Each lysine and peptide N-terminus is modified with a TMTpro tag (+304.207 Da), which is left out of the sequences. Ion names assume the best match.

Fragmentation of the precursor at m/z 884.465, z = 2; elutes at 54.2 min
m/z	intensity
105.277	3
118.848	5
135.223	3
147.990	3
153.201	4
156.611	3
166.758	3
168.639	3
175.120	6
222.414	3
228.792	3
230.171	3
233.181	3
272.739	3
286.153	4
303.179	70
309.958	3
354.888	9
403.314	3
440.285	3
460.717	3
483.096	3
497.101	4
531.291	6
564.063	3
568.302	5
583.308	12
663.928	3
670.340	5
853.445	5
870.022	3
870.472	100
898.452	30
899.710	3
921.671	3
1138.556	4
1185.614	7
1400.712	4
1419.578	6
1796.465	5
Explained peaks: y1 +R = 175.120, y2 +Q = 303.179, y4 +LD = 531.291, y7 +PLE = 870.472, y10 +SLD = 1185.614, b2 +YD = 583.308, b3 +S = 670.340, b5 +LD = 898.452, y2-NH3 = 286.153, y7-NH3 = 853.445, a1 = 440.285, int. PLELD = 568.302
Rank 1: YDSLDPLELDQR
Estimated confidence: very strong, 99%
Modified residues: only the fixed ones; Formula: C71[13C]7H123N17[15N]2O27; Calculated monoisotopic mass: 1766.9011 Da; Intensity explained: 71%

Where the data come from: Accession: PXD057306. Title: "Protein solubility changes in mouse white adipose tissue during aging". The sample is from Mus musculus. Recorded for this sample: run type: fraction series; material: white adipose tissue; fraction: basic pH reverse phase fraction 19. Peptides were generated by digestion with trypsin. Recorded with HCD fragmentation (instrument: Q Exactive HF).